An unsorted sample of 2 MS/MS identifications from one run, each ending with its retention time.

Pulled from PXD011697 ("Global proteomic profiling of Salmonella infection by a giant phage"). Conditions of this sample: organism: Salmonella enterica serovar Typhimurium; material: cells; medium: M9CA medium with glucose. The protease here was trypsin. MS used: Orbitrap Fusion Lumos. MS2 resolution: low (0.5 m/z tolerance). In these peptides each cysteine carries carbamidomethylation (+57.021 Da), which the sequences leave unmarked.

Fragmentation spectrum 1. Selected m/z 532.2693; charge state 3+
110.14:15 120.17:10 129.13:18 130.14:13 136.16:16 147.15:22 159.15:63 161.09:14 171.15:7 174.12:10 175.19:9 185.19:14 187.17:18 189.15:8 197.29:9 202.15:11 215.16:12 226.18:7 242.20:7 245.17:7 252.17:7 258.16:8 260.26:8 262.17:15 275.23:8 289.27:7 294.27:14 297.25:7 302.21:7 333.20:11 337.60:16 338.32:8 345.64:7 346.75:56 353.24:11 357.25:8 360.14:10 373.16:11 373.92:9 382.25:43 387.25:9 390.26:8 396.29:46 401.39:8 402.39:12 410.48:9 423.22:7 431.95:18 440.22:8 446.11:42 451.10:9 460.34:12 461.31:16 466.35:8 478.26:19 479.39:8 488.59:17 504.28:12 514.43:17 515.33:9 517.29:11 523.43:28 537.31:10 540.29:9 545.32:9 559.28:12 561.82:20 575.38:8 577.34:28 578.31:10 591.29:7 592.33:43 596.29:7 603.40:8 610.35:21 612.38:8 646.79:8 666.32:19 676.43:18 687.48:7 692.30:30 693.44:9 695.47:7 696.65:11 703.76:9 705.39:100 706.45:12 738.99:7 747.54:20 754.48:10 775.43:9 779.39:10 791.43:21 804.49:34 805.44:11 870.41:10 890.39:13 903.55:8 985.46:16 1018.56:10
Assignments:
147.15 → y1 +K
260.26 → y2 +L
478.26 → y3 +W[Dioxidation]
592.33 → y4 +N
705.39 → y5 +L
353.24 → y5(2+)
804.49 → y6 +V
903.55 → y7 +V
1018.56 → y8 +D
646.79 → y10(2+) +HH
747.54 → y12(2+) +SN
189.15 → b2 +TS
440.22 → b4 +NH
577.34 → b5 +H
289.27 → b5(2+)
692.30 → b6 +D
346.75 → b6(2+)
791.43 → b7 +V
396.29 → b7(2+)
890.39 → b8 +V
129.13 → y1-18
242.20 → y2-18
461.31 → y3-17
575.38 → y4-17
687.48 → y5-18
171.15 → b2-18
423.22 → b4-17
985.46 → b9-18
161.09 → a2
446.11 → b8(2+) or b11(3+)
559.28 → b5-18 or b10(2+)
110.14 → imm(H)
479.39 → y3+i
693.44 → b6+i
706.45 → y5+i
805.44 → y6+i
Ranking:
#1 TSNHHDVVLNW[Dioxidation]LK	85%
#2 another sequence or form	15%
Retention time: 55.5 min

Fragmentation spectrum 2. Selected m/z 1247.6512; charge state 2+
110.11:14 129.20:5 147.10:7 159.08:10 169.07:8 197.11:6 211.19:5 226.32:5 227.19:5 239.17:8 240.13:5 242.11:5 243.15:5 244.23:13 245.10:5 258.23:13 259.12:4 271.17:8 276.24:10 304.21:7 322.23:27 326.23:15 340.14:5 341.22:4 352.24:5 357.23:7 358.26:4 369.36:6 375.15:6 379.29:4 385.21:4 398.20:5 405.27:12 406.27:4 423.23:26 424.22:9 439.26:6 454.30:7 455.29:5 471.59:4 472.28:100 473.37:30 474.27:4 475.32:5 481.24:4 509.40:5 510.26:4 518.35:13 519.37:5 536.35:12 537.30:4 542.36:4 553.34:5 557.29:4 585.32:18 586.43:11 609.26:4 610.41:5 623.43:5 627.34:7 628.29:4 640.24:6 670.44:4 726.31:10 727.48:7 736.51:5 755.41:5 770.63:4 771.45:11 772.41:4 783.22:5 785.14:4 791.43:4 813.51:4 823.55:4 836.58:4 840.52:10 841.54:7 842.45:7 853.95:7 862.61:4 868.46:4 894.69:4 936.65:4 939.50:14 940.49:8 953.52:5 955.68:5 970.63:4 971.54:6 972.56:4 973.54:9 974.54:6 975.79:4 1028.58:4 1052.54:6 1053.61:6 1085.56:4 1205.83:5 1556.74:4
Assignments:
147.10 → y1 +K
276.24 → y2 +E
375.15 → y3 +V
472.28 → y4 +P
585.32 → y5 +L
771.45 → y6 +W
842.45 → y7 +A
970.63 → y8 +Q
1085.56 → y9 +D
322.23 → b3 +AIH
423.23 → b4 +T
536.35 → b5 +L
726.31 → b6 +W[Trp->Kynurenin]
840.52 → b7 +N
939.50 → b8 +V
1052.54 → b9 +L
129.20 → y1-18
258.23 → y2-18
357.23 → y3-18
454.30 → y4-18
953.52 → y8-17
304.21 → b3-18
405.27 → b4-18
518.35 → b5-18
823.55 → b7-17
110.11 → imm(H)
159.08 → imm(W)
406.27 → b4-18+i
424.22 → b4+i
473.37 → y4+i
519.37 → b5-18+i
537.30 → b5+i
772.41 → y6+i
940.49 → b8+i
Ranking:
#1 AIHTLW[Trp->Kynurenin]NVLDELDQAWLPVEK	90%
Retention time: 115.9 min